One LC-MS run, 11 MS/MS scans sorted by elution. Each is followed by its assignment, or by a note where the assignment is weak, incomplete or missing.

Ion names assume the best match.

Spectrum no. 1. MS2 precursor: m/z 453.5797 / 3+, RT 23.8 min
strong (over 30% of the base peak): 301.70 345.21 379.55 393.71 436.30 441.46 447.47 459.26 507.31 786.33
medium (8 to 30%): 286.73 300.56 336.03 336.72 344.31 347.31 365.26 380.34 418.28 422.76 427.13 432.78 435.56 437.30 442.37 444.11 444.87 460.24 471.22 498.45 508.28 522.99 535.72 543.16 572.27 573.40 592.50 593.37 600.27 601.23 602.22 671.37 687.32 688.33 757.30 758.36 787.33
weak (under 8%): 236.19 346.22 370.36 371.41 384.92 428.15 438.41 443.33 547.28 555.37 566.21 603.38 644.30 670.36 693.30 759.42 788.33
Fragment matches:
b4-NH3 427.13
b4 444.11
prec-H2O+++ 447.47
y5 572.27
y5 M+1 573.40
y6 671.37
y7 786.33
Suggested sequence: VKDTEDVPMILV
Chance of being right: 95%

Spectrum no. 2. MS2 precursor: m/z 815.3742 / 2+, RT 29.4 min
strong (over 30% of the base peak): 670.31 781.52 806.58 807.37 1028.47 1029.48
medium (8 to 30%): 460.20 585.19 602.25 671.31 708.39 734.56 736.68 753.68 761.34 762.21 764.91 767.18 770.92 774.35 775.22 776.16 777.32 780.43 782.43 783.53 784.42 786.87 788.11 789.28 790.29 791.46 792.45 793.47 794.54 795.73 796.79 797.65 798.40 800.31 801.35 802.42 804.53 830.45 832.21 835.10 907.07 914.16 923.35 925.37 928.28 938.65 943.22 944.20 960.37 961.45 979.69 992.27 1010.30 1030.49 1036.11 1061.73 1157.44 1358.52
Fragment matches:
y4 460.20
b5-NH3 585.19
b5 602.25
y6 670.31
b7 800.31
prec-H2O++ 806.58
y7 830.45
b8 960.37
y9 1028.47
y9 M+1 1029.48
y10 1157.44
b12 1358.52
Suggested sequence: QTDQEPTC[Carbamidomethyl]PLGMPR
Chance of being right: 90%

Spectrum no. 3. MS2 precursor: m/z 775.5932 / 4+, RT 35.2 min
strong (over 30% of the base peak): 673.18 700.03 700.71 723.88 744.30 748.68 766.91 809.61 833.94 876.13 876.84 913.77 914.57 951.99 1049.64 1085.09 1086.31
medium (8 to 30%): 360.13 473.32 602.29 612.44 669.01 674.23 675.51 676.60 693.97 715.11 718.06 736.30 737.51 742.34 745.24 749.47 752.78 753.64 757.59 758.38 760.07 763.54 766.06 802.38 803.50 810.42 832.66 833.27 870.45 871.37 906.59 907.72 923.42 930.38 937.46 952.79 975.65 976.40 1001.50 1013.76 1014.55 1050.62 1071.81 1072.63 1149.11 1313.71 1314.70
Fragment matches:
y3 360.13
y4 473.32
y5 602.29
y6 673.18
y6 M+1 674.23
b19+++ 700.03
b20+++ 723.88
y7 802.38
y16++ or b22+++ 809.61
b23+++ 833.27
b24+++ 876.13
b16++ 906.59
b25+++ 913.77
y8 930.38
b26+++ 951.99
y9 1001.50
b18++ or y19++ 1013.76
b19++ 1049.64
y20++ 1071.81
b20++ 1085.09
b21++ 1149.11
b24++ 1313.71
Suggested sequence: RKQDDADQDMM[Oxidation]MAGMASQAAQEAEINAR via the M+1 peak
Chance of being right: 45%
Lower-ranked matches: RKQDDADQDM[Oxidation]MMAGMASQAAQEAEINAR via the M+1 peak (35%); RKQDDADQDMMM[Oxidation]AGMASQAAQEAEINAR via the M+1 peak (15%)

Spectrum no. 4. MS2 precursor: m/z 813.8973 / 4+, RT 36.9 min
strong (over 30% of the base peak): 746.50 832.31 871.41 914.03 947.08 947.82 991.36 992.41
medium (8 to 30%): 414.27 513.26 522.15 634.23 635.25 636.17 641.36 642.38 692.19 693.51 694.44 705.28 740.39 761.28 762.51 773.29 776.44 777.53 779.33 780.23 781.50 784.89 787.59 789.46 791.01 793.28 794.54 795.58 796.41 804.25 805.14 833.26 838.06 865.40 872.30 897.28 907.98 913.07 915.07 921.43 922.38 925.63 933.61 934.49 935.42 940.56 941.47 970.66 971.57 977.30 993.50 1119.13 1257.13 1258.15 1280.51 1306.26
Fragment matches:
y4 414.27
y5 513.26
y6 641.36
y6 M+1 642.38
y7 740.39
b22+++ 871.41
b23+++ 914.03
y17++ 933.61
b24+++ 947.08
b22++ 1306.26
Suggested sequence: NSFWIHQVTC[Carbamidomethyl]LGTEPHMANC[Carbamidomethyl]QVQVAPAR via the M+1 peak
Chance of being right: 20%
Lower-ranked matches: N[Deamidated]SFWIHQVTC[Carbamidomethyl]LGTEPHMANC[Carbamidomethyl]QVQVAPAR (15%)

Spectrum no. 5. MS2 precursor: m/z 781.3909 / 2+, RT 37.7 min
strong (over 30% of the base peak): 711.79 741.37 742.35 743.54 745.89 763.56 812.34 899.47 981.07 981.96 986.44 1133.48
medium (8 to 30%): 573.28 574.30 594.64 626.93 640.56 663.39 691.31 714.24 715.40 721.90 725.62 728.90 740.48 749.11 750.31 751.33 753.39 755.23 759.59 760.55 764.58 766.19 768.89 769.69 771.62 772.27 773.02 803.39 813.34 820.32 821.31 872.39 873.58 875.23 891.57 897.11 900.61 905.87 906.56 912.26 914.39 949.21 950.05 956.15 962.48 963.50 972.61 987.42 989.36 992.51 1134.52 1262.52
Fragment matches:
y5 573.28
y5 M+1 574.30
b6 663.39
y7 741.37
y7 M+1 742.35
y14++ 745.89
prec-H2O++ 772.27
b8-H2O 803.39
y8 812.34
y8 M+1 813.34
b8 821.31
y9 899.47
y9 M+1 900.61
y10 986.44
y10 M+1 987.42
b10 989.36
y11 1133.48
y11 M+1 1134.52
y12 1262.52
Suggested sequence: ADLQ[Deamidated]FSSAPAPDTLK
Chance of being right: 98%

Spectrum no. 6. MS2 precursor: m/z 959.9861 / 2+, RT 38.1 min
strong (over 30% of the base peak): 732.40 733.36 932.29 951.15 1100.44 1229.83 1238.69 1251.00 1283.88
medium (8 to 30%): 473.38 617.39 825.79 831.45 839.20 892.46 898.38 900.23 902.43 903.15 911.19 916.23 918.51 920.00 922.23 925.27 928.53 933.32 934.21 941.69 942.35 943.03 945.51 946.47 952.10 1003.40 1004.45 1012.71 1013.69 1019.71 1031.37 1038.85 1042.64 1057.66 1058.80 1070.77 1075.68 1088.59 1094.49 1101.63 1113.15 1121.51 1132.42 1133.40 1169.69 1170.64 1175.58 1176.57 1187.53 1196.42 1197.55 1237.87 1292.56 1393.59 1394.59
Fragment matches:
y5 617.39
y6 732.40
y6 M+1 733.36
y7 831.45
b8-H2O 898.38
b8 916.23
y8 932.29
y8 M+1 933.32
prec-H2O++ 951.15
y9 1003.40
b10 1088.59
y10 1132.42
b11 1187.53
y11 1292.56
y12 1393.59
y12 M+1 1394.59
Suggested sequence: EIGLLTC[Carbamidomethyl]EATVN[Deamidated]GHLYK
Chance of being right: 45%

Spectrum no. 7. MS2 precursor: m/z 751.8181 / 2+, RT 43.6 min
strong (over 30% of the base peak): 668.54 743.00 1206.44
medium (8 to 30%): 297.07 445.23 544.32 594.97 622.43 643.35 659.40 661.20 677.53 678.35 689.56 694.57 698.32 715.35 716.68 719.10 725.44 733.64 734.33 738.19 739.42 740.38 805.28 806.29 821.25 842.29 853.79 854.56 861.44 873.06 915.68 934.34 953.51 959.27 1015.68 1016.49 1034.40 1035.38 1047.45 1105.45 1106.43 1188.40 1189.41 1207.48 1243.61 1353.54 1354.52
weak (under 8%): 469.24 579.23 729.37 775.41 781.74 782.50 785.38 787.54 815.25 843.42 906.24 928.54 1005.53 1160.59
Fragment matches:
y2 297.07
y4 469.24
y5-H2O 579.23
b6 661.20
y6 698.32
prec-H2O++ 743.00
y7 785.38
b8 805.28
y8 842.29
y8 M+1 843.42
b9 906.24
y9 1005.53
b10 1034.40
b10 M+1 1035.38
b11 1105.45
b12-H2O 1188.40
b12 1206.44
b12 M+1 1207.48
b13 1353.54
b13 M+1 1354.52
Suggested sequence: YYGGGYGSTQATFM
Chance of being right: 99%

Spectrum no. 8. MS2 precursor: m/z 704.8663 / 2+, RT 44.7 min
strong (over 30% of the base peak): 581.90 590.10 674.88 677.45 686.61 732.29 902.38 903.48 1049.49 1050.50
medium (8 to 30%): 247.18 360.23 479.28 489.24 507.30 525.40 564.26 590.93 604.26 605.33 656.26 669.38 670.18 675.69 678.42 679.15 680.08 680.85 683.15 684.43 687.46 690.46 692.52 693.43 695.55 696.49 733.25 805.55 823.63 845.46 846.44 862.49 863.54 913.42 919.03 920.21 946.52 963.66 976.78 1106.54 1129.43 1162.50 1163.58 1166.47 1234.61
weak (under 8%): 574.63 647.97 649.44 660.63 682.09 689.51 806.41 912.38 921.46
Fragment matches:
b2 247.18
b3 360.23
a4 479.28
y4 or b4-H2O 489.24
b4 507.30
y9++ 525.40
b5 564.26
y10++ 581.90
y5 604.26
y5 M+1 605.33
a6 649.44
b6 677.45
b6 M+1 678.42
y6 732.29
y6 M+1 733.25
b7 805.55
b7 M+1 806.41
y7 845.46
y7 M+1 846.44
y8 902.38
y8 M+1 903.48
y9 1049.49
y9 M+1 1050.50
b10 1106.54
y10 1162.50
y10 M+1 1163.58
b11 1234.61
Suggested sequence: FVIFGIQDGEQR
Chance of being right: 99%

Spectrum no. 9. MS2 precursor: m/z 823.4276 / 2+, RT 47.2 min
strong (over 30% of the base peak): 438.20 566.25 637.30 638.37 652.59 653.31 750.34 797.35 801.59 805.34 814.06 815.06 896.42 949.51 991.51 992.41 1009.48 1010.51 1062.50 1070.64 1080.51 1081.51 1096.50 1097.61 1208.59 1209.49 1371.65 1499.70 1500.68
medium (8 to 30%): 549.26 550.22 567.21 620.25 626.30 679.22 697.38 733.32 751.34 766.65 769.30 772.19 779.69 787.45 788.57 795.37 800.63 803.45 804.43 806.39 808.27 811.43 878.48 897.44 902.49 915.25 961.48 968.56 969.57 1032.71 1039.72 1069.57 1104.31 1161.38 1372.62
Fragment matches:
y3 438.20
y4-NH3 or y9++ 549.26
b5 550.22
y4 566.25
y4 M+1 567.21
y5-NH3 620.25
y5 637.30
y5 M+1 638.37
b6-H2O 679.22
b6 697.38
y6-NH3 733.32
y6 750.34
y6 M+1 751.34
y7-H2O 803.45
b7-NH3 808.27
prec-H2O++ 814.06
b8-H2O 878.48
b8 896.42
b8 M+1 897.44
y8 949.51
b9-H2O 991.51
b9-H2O M+1 992.41
b9 1009.48
b9 M+1 1010.51
b10-H2O 1062.50
b10 1080.51
b10 M+1 1081.51
y9 1096.50
y9 M+1 1097.61
b11 1208.59
b11 M+1 1209.49
b12 1371.65
b12 M+1 1372.62
b13 1499.70
b13 M+1 1500.68
Suggested sequence: ATFMVFQALAQYQK
Chance of being right: 99%

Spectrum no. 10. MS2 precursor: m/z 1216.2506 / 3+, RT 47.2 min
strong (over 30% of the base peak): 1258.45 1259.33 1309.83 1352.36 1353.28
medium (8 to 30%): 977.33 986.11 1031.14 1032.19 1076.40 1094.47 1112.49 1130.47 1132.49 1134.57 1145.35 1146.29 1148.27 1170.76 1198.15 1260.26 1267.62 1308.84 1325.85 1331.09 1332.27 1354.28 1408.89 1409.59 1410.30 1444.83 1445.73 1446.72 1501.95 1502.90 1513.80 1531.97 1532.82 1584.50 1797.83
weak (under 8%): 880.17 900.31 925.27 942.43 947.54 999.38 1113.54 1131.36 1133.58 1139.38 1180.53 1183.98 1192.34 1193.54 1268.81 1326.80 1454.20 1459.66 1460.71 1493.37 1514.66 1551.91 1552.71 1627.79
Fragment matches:
b7-NH3 925.27
b7 942.43
y8 947.54
y18++ 1031.14
b9-H2O 1112.49
b9 1130.47
b9 M+1 1131.36
y10 1132.49
y10 M+1 1133.58
y29+++ 1139.38
y20++ 1145.35
b20-H2O++ 1183.98
y22++ 1258.45
y23++ 1308.84
y24++ 1352.36
y25++ 1408.89
y26++ 1501.95
b26++ 1513.80
b13 1584.50
Suggested sequence: NDYSYWLSTPEPMPMSM[Oxidation]QPLKGQSIQPFISR via the M+2 peak
Chance of being right: 35%
Lower-ranked matches: NDYSYWLSTPEPMPM[Oxidation]SMQPLKGQSIQPFISR via the M+2 peak (30%); NDYSYWLSTPEPMP[Oxidation]MSMQPLKGQSIQPFISR via the M+2 peak (10%); NDYSYWLSTPEPMPMSMQP[Oxidation]LKGQSIQPFISR via the M+2 peak (10%)

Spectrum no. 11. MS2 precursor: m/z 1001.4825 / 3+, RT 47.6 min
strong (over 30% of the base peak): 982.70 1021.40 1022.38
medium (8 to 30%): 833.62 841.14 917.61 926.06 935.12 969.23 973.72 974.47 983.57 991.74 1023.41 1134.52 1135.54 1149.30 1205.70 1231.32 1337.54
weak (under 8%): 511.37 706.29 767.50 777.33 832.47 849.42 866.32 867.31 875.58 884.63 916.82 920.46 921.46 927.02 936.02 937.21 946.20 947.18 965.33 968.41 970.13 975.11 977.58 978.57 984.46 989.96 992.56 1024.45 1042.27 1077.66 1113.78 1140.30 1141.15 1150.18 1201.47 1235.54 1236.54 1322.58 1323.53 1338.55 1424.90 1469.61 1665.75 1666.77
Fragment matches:
y8++ 511.37
y5 706.29
b15++ 767.50
y6 777.33
y14++ 833.62
b16++ 841.14
b8 849.42
b17++ 884.63
b9 920.46
b18-H2O++ 926.06
b18++ 935.12
b10 977.58
b10 M+1 978.57
b19-H2O++ 982.70
b19++ 991.74
y8 1021.40
y8 M+1 1022.38
y19++ 1077.66
b21++ 1113.78
y9 1134.52
y9 M+1 1135.54
b22++ 1149.30
y10 1235.54
y10 M+1 1236.54
y11 1322.58
y11 M+1 1323.53
b13 1337.54
b13 M+1 1338.55
y12 1469.61
y14 1665.75
y14 M+1 1666.77
Suggested sequence: AHNQDLGLAGSC[Carbamidomethyl]LPVFSTLPFAYC[Carbamidomethyl]NIH
Chance of being right: 90%

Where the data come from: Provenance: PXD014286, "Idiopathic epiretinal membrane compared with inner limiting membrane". Taxonomy: Homo sapiens. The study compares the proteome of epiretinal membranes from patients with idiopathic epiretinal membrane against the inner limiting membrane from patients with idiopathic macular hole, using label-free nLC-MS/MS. Recorded for this sample: material: epiretinal membrane; clinical group: idiopathic epiretinal membrane. The enzyme used for digestion was trypsin. How were the spectra acquired? On Orbitrap Fusion, using CID. Fragments were measured at unit resolution, so match them within 0.5 m/z.